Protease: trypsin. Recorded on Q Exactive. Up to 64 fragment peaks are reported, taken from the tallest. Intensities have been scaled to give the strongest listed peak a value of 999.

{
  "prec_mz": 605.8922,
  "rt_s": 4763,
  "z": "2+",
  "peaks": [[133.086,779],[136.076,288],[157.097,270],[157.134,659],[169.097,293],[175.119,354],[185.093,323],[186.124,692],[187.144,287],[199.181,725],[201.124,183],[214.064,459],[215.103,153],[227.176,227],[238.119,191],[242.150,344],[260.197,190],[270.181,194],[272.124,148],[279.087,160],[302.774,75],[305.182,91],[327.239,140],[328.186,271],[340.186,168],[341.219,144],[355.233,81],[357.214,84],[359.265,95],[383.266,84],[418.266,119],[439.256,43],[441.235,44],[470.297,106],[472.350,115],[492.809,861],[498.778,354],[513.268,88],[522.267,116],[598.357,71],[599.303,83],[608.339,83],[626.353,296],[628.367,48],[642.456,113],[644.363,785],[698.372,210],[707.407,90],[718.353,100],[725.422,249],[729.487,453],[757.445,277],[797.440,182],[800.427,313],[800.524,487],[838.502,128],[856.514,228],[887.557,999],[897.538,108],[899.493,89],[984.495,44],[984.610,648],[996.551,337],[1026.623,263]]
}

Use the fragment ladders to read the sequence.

Precursor: m/z 605.8922; charge: 2+; neutral mass: 1209.770 Da.

For the y series, read from the C-terminus and start from water plus a proton (19.018):
y2 260.197: +241.179 = a gap (could be K + L/I, in either order)
y3 359.265: +99.068 = V
y4 472.350: +113.085 = L/I
y6 642.456: +170.106 = a gap (could be A + V, or G + L/I, in either order)
y7 729.487: +87.031 = S
y8 800.524: +71.037 = A
y9 887.557: +87.033 = S
y10 984.610: +97.053 = P
Interval from the last y ion to the full peptide (MH+): 226.17 = a gap consistent with L/I + L/I

b fragments, read from the N-terminus, starting with one proton (1.007):
b2 227.176: +226.169 = a gap consistent with L/I + L/I
b? 626.353: +399.177 = a gap, not read here

Across the two ladders, b 626.353 to the complement of y 642.456: 57.02 = G
Across the two ladders, b 626.353 to the complement of y 472.350: 113.08 = L/I

These singly charged ions give only part of the sequence: [gap 226.169]PSASGLLV[gap 241.179]. Any L could be I.

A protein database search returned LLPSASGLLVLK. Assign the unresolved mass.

LL weighs 226.168, for the gap of 226.169.
LK weighs 241.179, for the gap of 241.179.
The peptide's calculated mass is 1209.770 Da.

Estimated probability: 0.99
Fragment ions: 199.18 = a2; 227.18 = b2; 260.20 = y2; 359.27 = y3; 383.27 = int. GLLV; 472.35 = y4; 492.81 = y10^2+; 513.27 = int. PSASGL; 598.36 = a7; 608.34 = b7-18; 626.35 = b7; 642.46 = y6; 729.49 = y7; 800.52 = y8; 887.56 = y9; 984.61 = y10